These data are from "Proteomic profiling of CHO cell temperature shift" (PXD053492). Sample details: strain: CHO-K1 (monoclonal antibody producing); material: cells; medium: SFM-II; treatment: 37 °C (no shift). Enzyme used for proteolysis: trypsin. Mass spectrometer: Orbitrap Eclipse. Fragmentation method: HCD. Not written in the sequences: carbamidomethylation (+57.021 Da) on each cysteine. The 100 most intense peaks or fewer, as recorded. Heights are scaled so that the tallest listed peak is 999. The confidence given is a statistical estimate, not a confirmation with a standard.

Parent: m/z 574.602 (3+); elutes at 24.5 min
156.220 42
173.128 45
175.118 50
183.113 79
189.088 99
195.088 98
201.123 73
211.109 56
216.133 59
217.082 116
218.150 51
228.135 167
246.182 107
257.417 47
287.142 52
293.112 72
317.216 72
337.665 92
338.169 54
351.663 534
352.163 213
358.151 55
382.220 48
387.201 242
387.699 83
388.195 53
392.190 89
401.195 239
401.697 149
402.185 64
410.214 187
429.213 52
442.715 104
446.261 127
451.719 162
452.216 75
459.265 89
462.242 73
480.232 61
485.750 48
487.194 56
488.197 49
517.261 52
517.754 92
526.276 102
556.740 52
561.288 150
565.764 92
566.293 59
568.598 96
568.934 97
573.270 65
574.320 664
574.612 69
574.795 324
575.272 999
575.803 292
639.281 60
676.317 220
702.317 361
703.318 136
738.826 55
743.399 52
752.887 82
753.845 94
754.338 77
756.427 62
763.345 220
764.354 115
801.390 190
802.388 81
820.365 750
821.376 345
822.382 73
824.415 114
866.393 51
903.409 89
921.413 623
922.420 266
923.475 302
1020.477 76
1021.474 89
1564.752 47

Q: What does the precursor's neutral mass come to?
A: 1720.784 Da; that is (m/z − 1.00728) times 3.

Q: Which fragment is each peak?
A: {"246.182": "y2 +VK", "317.216": "y3 +A", "446.261": "y4 +E", "561.288": "y5 +D", "676.317": "y6 +D", "763.345": "y7 +S", "820.365": "y8 +G", "921.413": "y9 +T", "1020.477": "y10 +V", "753.845": "y14++", "216.133": "b2 +SK", "410.214": "b4 +GH", "287.142": "b5++ +Y", "702.317": "b6 +E", "351.663": "b6++", "801.390": "b7 +V", "401.195": "b7++", "451.719": "b8++ +T", "480.232": "b9++ +G", "738.826": "b14++", "903.409": "y9-H2O", "392.190": "b7-H2O++", "442.715": "b8-H2O++", "382.220": "a4", "568.598": "p-H2O+++", "173.128": "internal VT-CO", "183.113": "internal VT-H2O", "195.088": "internal GH", "201.123": "internal VT", "293.112": "internal YE", "358.151": "internal GHY", "487.194": "internal GHYE", "352.163": "b6++ M+1", "401.697": "b7++ M+1", "568.934": "p-H2O+++ M+1", "703.318": "b6 M+1", "764.354": "y7 M+1", "802.388": "b7 M+1", "821.376": "y8 M+1", "822.382": "y8 M+2", "922.420": "y9 M+1", "1021.474": "y10 M+1"}

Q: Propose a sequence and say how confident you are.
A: SKGHYEVTGSDDEAVK, 0.99

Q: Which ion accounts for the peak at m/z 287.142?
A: You are looking at b5++ at m/z 287.142, which corresponds to the first 5 residues (SKGHY), charge 2+.

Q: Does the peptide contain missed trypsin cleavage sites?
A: 1 skipped, after K2.

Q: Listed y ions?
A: y2, y3, y4, y5, y6, y7, y8, y9, y10 and y14.

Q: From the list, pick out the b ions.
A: b2, b4, b5, b6, b7, b8, b9 and b14.